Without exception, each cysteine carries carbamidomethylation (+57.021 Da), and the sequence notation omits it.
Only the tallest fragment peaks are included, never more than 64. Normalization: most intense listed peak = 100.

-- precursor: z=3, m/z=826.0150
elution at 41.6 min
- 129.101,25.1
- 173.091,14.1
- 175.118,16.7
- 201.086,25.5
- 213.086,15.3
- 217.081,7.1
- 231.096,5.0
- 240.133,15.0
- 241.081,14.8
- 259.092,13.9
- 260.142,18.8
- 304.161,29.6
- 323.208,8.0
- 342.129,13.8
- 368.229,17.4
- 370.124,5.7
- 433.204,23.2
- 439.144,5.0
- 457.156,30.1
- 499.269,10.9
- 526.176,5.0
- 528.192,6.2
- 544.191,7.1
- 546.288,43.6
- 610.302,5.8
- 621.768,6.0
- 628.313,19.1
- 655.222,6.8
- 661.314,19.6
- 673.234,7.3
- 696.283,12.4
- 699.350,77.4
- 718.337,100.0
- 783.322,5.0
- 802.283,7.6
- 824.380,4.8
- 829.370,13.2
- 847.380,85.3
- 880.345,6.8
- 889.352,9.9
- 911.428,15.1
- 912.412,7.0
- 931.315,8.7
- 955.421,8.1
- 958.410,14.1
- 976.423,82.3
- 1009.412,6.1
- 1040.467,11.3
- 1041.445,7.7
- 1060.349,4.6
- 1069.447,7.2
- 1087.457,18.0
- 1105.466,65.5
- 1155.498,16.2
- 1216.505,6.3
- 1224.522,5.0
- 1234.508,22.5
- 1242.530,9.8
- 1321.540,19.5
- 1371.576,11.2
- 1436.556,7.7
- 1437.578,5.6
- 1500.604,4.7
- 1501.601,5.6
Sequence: AEMKPAAPDEDSEEEEGDLEER
Estimated confidence: very strong, 99%
Monoisotopic mass: 2475.0231 Da | Mass error: +0.0 ppm | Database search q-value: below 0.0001 | Source protein: Emp24/gp25L/p24 family protein (TGME49_310750, A0A125YIQ0) | Species: Toxoplasma gondii | Neutral mass: 2475.023 Da
Peak labels:
m/z 173.091: a2
m/z 175.118: y1
m/z 201.086: b2
m/z 213.086: int. PD
m/z 217.081: int. SE
m/z 231.096: int. EE-CO
m/z 240.133: int. PAA
m/z 241.081: int. EE-H2O
m/z 259.092: int. EE
m/z 260.142: int. MK
m/z 304.161: y2
m/z 342.129: int. PDE
m/z 368.229: int. KPAA
m/z 433.204: y3
m/z 457.156: int. PDED
m/z 544.191: int. PDEDS
m/z 546.288: y4
m/z 610.302: b6-H2O
m/z 621.768: b12^2
m/z 628.313: b6
m/z 661.314: y5
m/z 673.234: int. PDEDSE
m/z 699.350: b7
m/z 718.337: y6
m/z 829.370: y7-H2O
m/z 847.380: y7
m/z 880.345: y15-H2O^2
m/z 889.352: y15^2
m/z 911.428: b9
m/z 958.410: y8-H2O
m/z 976.423: y8
m/z 1040.467: b10
m/z 1087.457: y9-H2O
m/z 1105.466: y9
m/z 1155.498: b11
m/z 1216.505: y10-H2O
m/z 1224.522: b12-H2O
m/z 1234.508: y10
m/z 1242.530: b12
m/z 1321.540: y11
m/z 1371.576: b13
m/z 1436.556: y12
m/z 1500.604: b14
m/z 1501.601: b14 13C

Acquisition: In terms of species, the sample is from Toxoplasma gondii ME49. Conditions of this sample: strain: ME49; extract: in-gel tryptic digest. Digestion enzyme: trypsin. The mass spectrometer used for acquisition was Orbitrap Eclipse.